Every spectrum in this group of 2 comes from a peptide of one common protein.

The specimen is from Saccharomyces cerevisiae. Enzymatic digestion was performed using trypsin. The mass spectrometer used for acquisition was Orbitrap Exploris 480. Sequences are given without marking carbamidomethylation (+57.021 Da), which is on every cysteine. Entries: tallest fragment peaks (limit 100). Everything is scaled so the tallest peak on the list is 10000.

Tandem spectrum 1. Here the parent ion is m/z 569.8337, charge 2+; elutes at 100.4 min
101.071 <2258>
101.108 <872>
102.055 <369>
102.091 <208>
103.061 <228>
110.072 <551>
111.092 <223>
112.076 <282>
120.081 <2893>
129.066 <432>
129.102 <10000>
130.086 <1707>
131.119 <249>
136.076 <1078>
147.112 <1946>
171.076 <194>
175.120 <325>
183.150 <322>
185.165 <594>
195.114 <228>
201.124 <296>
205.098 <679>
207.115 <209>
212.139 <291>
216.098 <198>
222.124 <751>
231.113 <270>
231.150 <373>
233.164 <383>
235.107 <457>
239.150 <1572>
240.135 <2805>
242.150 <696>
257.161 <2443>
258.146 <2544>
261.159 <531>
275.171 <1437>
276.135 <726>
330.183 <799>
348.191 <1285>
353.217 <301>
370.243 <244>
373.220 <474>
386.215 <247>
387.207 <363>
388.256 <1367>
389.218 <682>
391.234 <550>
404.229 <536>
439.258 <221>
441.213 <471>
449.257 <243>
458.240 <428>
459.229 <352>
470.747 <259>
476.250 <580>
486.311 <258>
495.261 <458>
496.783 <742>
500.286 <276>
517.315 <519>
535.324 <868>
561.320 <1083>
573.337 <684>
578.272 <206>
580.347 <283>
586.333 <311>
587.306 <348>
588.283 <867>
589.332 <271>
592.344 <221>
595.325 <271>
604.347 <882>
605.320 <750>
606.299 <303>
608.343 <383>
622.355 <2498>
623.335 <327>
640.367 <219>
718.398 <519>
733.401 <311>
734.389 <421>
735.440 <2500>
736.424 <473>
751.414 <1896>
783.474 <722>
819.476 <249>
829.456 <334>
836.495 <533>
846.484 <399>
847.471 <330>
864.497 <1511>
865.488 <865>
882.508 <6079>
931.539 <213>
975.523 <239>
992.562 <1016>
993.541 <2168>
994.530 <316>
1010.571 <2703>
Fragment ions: 147.112 [y1+]; 275.171 [y2+]; 388.256 [y3+]; 535.324 [y4+]; 622.355 [y5+]; 735.440 [y6+]; 882.508 [y7+]; 1010.571 [y8+]; 257.161 [b2+]; 404.229 [b3+]; 517.315 [b4+]; 604.347 [b5+]; 751.414 [b6+]; 864.497 [b7+]; 992.562 [b8+]; 496.783 [b8++]; 129.102 [y1-H2O+]; 130.086 [y1-NH3+]; 258.146 [y2-NH3+]; 370.243 [y3-H2O+]; 865.488 [y7-NH3+]; 993.541 [y8-NH3+]; 239.150 [b2-H2O+]; 240.135 [b2-NH3+]; 386.215 [b3-H2O+]; 387.207 [b3-NH3+]; 500.286 [b4-NH3+]; 586.333 [b5-H2O+]; 733.401 [b6-H2O+]; 734.389 [b6-NH3+]; 846.484 [b7-H2O+]; 847.471 [b7-NH3+]; 975.523 [b8-NH3+]; 101.108 [a1+]; 561.320 [prec-NH3++]; 201.124 [LS internal]; 207.115 [SF-CO internal]; 233.164 [FL-CO internal]; 235.107 [SF internal]; 242.150 [LQ internal]; 261.159 [FL internal]; 276.135 [QF internal]; 330.183 [FLS-H2O internal]; 348.191 [FLS internal]; 389.218 [QFL internal]; 476.250 [QFLS internal]; 495.261 [FLSF internal]; 101.071 [Q immonium]; 120.081 [F immonium]
Proposed sequence: KQFLSFLQK
How sure: firm, 99%

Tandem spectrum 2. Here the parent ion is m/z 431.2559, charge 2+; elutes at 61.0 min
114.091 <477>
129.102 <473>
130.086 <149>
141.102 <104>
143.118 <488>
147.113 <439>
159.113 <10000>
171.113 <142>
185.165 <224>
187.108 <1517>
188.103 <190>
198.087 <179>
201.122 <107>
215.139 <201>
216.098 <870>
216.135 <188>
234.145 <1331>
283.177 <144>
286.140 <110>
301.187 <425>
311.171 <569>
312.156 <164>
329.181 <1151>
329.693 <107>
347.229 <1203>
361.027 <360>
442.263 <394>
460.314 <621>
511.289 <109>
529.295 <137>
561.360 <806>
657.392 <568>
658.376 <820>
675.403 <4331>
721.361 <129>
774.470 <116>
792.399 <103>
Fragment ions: 147.113 [y1+]; 234.145 [y2+]; 347.229 [y3+]; 460.314 [y4+]; 561.360 [y5+]; 675.403 [y6+]; 774.470 [y7+]; 187.108 [b2+]; 129.102 [y1-H2O+]; 130.086 [y1-NH3+]; 216.135 [y2-H2O+]; 657.392 [y6-H2O+]; 658.376 [y6-NH3+]; 329.693 [y6-NH3++]; 159.113 [a2+]; 188.103 [NT-CO internal]; 198.087 [NT-H2O internal]; 201.122 [LS internal]; 215.139 [TL internal]; 216.098 [NT internal]; 311.171 [NTL-H2O internal]; 329.181 [NTL internal]; 442.263 [NTLL internal]
Proposed sequence: SVNTLLSK
How sure: firm, 99%

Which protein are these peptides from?
MIOREX complex component 9 (MRX9, Q07349).

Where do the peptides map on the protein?
KQFLSFLQK (241-249), SVNTLLSK (380-387).

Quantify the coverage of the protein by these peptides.
Out of 420 residues, 17; that is 4%.